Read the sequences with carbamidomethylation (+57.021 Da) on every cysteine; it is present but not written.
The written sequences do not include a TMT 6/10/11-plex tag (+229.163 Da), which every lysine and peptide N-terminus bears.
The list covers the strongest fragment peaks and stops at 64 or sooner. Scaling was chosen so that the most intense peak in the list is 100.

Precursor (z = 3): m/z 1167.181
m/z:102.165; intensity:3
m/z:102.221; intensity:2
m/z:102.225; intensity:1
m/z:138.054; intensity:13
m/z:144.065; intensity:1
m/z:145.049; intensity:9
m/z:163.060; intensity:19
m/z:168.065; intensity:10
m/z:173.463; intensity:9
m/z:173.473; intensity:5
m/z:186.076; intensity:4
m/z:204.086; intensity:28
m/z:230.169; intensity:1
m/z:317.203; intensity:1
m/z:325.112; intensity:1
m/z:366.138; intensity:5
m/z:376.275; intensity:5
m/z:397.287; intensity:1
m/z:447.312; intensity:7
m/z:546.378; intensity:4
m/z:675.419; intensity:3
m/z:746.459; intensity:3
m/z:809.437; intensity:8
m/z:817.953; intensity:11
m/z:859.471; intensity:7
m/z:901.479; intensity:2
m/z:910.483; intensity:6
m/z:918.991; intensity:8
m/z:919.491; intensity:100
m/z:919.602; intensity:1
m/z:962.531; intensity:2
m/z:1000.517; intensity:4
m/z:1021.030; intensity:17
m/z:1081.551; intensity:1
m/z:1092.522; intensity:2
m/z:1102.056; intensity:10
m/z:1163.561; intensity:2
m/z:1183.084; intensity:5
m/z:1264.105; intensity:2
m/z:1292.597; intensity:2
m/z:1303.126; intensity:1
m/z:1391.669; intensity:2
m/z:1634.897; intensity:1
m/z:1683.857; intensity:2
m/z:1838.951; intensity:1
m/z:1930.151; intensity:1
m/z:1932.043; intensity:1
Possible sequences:
1. SLN[Glycan:HexNAc2Hex9]ESEAEVAK - 90%
Mods: an N-glycan of composition HexNAc2Hex9 on N3
Chemical formula: C134[13C]8H237N17[15N]2O80
Backbone bonds with an ion: 7 of 10
Protein: Peptide hydrolase (CTHT_0000910, G0RYX4)
Protein's organism: Chaetomium thermophilum
Observed mass: 3498.521 Da
Residues whose order the peaks leave open: L2-E4, S5-E6
Peaks accounted for: 376.28 is y1, 447.31 is y2, 546.38 is y3, 675.42 is y4, 746.46 is y5, 962.53 is y7, 317.20 is b1, 138.05 is ox HexNAc fragment, 144.07 is ox HexNAc fragment, 168.07 is ox HexNAc-2H2O, 186.08 is ox HexNAc-H2O, 204.09 is ox HexNAc, 366.14 is ox HexHexNAc, 817.95 is Y0(2+), 919.49 is Y1(2+), 1021.03 is Y2(2+), 1102.06 is Y3(2+), 1183.08 is Y4(2+), 1264.11 is Y5(2+), 1634.90 is Y0, 230.17 is whole tag

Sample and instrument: Taxonomy: Thermochaetoides thermophila. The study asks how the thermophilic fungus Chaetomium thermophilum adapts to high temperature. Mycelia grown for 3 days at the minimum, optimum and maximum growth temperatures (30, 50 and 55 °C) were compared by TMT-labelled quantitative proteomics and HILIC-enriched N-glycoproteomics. Experimental condition: strain: CGMCC 3.17990; material: mycelium; medium: CCM medium; time: 3 days growth; temperature: 30, 50 and 55 °C mixed in one TMT set; fraction: 2. Enzymatic digestion was performed using trypsin. The fragmentation method was HCD, and the measurements were made on Q Exactive Plus.